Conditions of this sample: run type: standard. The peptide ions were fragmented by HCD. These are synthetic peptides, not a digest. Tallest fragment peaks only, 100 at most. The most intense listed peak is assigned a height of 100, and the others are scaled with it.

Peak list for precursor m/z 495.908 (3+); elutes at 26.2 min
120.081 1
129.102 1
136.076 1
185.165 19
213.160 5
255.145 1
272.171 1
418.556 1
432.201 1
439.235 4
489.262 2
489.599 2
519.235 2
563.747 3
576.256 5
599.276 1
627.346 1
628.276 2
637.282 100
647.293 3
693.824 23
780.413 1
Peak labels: {"y2 +PR": 272.171, "y3 +C(cam)": 432.201, "y4 +S": 519.235, "y5 +G": 576.256, "y6 +A": 647.293, "y9^2 +RYC(cam)": 563.747, "y10^2 +F": 637.282, "y11^2 +I": 693.824, "b2 +VI": 213.160, "y2-NH3": 255.145, "y10-H2O^2": 628.276, "a2": 185.165, "Imm-F": 120.081, "Imm-Y": 136.076}
Best match: VIFRYC(cam)AGSC(cam)PR (confident)
Formula: C64H100N20O17S2
Intensity explained: 92%
Order taken from the database: R4-C6, P11-R12